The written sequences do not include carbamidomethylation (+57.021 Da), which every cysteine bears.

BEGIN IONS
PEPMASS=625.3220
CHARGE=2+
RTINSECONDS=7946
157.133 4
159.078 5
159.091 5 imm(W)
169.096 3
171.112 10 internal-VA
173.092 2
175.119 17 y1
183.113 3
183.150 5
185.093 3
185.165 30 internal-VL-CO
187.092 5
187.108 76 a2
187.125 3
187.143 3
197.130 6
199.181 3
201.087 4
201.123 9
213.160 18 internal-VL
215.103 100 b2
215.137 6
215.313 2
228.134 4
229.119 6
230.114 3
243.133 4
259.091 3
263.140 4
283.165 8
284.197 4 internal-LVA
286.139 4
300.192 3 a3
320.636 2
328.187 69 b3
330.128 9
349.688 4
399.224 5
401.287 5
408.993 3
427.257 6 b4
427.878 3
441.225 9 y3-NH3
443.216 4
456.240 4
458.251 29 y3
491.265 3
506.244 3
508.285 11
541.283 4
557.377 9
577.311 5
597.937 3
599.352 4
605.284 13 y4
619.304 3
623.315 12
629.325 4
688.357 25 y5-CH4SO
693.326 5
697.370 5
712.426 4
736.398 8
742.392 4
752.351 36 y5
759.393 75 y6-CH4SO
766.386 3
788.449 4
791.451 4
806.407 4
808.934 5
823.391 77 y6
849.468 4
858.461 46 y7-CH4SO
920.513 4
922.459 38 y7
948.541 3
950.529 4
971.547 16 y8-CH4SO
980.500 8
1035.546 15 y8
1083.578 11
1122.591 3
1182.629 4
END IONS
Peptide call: DVLVAFM[+15.9949]PWR (0.99)
Chemical formula: C59H88N14O14S; Theoretical neutral mass: 1248.6325 Da; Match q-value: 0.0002; Species: Aquifex aeolicus; Precursor neutral mass: 1248.629 Da; Order not shown by the fragments: D1-V2, P8-W9

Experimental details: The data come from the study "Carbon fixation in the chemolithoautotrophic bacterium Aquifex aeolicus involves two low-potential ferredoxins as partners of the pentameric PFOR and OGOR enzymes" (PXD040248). Source organism: Aquifex aeolicus. Recorded for this sample: strain: VF5; material: cells; medium: SME mineral medium with H2/CO2 and thiosulfate; time: late exponential phase; extract: soluble fraction. Cleavage enzyme: trypsin. Setup: Q Exactive, HCD.